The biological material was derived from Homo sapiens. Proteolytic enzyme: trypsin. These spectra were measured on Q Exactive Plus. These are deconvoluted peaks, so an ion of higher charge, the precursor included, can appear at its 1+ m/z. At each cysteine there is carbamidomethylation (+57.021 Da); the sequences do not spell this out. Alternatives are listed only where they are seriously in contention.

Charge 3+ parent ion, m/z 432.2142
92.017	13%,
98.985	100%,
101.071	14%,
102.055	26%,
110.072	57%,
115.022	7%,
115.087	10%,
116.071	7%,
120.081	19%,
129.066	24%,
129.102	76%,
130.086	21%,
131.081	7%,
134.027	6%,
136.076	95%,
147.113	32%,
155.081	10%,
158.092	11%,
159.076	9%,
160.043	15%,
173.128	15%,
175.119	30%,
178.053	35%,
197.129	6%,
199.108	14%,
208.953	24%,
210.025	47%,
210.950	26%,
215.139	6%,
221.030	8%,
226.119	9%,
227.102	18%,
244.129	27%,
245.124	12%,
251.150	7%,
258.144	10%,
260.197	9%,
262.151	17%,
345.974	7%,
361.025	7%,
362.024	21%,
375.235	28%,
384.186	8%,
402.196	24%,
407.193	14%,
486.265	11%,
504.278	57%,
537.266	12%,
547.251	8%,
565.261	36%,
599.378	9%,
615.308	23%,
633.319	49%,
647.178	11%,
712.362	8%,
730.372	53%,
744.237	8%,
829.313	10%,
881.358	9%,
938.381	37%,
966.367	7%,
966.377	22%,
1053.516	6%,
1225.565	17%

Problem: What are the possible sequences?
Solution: KDSAYPEELSR
Est. probability: 0.99

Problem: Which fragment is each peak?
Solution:
175.119 y1 +R
262.151 y2 +S
375.235 y3 +L
504.278 y4 +E
633.319 y5 +E
730.372 y6 +P
244.129 b2 +KD
402.196 b4 +SA
565.261 b5 +Y
158.092 y1-NH3
245.124 y2-NH3
486.265 y4-H2O
615.308 y5-H2O
712.362 y6-H2O
226.119 b2-H2O
227.102 b2-NH3
384.186 b4-H2O
547.251 b5-H2O
537.266 a5
102.055 immonium E
136.076 immonium Y

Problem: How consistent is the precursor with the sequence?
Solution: From the calculated m/z, 432.2140, an error of +0.5 ppm follows.

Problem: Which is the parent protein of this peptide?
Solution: Beta-hexosaminidase subunit beta (HEXB, P07686), residues 425 to 435.

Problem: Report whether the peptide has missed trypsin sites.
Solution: 1, on the C-terminal side of K1.